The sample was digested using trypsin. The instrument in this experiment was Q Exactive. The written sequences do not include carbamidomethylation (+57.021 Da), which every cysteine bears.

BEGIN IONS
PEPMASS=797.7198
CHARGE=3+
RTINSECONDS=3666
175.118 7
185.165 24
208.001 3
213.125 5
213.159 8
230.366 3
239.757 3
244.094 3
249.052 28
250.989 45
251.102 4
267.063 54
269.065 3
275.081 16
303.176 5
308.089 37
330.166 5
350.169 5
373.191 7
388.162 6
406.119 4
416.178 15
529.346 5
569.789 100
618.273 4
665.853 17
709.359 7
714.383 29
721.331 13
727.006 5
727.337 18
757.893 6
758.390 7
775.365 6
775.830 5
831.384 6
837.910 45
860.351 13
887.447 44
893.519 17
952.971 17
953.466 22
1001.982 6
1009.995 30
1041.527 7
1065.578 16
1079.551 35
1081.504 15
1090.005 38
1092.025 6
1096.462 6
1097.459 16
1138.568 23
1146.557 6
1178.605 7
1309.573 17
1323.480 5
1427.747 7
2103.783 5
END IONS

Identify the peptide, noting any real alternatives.
VLCNMVCSPHQGDHVQLIQR
Probability correct: 99%

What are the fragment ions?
{"y1": 175.12, "a2": 185.17, "b2": 213.16, "int. CN": 275.08, "y2": 303.18, "b3": 373.19, "int. LCN": 388.16, "int. CNM": 406.12, "y4": 529.35, "b5": 618.27, "y11++": 665.85, "y12++": 714.38, "y18+++": 727.01, "y13++": 757.89, "y13++ 13C": 758.39, "y14++": 837.91, "b7-NH3": 860.35, "y15++": 887.45, "y7": 893.52, "y16++": 952.97, "y16++ 13C": 953.47, "y17++": 1010.00, "y9": 1065.58, "y18-NH3++": 1081.50, "y18++": 1090.01, "y19++": 1146.56, "y12": 1427.75}